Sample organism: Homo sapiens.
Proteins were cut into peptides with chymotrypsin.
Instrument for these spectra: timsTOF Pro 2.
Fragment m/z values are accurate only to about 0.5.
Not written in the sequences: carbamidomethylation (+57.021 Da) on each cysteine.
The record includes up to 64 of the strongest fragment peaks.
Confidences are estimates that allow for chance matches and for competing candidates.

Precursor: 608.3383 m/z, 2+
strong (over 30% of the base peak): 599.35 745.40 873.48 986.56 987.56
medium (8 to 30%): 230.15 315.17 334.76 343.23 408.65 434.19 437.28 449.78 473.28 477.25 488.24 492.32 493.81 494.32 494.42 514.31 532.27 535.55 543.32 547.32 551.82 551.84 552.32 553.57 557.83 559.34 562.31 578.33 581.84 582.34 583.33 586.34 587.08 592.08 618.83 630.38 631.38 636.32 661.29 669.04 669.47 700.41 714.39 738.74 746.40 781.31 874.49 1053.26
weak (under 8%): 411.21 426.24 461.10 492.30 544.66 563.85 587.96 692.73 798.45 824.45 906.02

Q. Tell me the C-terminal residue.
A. The residue is leucine or isoleucine (L/I).

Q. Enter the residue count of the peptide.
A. 11 amino acid residues.

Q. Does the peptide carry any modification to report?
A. No, nothing to report.

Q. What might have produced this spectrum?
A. TQIKDAVRDGL
Assignment confidence: 0.99

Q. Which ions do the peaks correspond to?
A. [(230.15, "b2"), (315.17, "a3"), (343.23, "b3"), (437.28, "y8^2"), (493.81, "y9^2"), (557.83, "y10^2"), (559.34, "y5"), (586.34, "b5"), (599.35, "precursor-H2O^2"), (630.38, "y6"), (745.40, "y7"), (746.40, "y7 13C"), (873.48, "y8"), (874.49, "y8 13C"), (986.56, "y9"), (987.56, "y9 13C")]

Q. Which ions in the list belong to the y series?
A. y5, y6, y7, y8, y9 and y10.

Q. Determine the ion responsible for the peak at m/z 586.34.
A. mz=586.34; ion=b5; description=the first 5 residues (TQIKD), charge 1+